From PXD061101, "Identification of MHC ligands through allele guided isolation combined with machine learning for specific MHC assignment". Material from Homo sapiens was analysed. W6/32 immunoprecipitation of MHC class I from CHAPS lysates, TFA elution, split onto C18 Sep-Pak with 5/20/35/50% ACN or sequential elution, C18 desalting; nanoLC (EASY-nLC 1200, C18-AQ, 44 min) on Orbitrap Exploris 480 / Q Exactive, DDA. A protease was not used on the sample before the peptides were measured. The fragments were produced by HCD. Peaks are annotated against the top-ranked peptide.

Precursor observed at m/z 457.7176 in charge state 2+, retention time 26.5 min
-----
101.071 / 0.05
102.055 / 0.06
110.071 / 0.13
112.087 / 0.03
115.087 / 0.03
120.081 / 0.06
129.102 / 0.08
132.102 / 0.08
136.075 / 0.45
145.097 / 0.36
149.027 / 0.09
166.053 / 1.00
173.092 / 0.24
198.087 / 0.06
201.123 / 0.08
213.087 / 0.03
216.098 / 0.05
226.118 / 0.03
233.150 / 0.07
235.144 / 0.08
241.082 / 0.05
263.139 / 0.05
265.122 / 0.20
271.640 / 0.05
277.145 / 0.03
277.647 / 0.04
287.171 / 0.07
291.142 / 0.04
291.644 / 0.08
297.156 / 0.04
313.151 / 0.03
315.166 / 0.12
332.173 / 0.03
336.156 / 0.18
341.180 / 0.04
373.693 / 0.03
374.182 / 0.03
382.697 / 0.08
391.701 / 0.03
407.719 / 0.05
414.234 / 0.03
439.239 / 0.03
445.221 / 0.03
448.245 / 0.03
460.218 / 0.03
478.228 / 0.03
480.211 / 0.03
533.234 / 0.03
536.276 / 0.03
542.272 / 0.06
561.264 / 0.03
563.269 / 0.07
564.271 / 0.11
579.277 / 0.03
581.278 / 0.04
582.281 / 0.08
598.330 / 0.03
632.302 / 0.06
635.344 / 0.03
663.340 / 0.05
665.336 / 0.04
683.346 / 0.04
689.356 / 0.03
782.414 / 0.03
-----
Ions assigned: 166.05: y(1); 265.12: y(2); 480.21: y(5); 173.09: b(2); 336.16: b(3); 579.28: b(6); 102.06: y(1)-CH4SO; 201.12: y(2)-CH4SO; 561.26: b(6)-H2O; 632.30: b(7)-H2O; 145.10: a(2); 198.09: internal-GSA-H2O; 216.10: internal-GSA; 235.14: internal-YV-CO; 263.14: internal-YV; 315.17: internal-VGSA; 136.08: Y immonium
Candidates, best first:
#1 TAYVGSAVM[Oxidation] (0.99)
Theoretical neutral mass: 913.4215 Da | Taxon: Homo sapiens | Precursor neutral mass: 913.421 Da | Order not fixed by the main ion series: T1-A2, G5-S6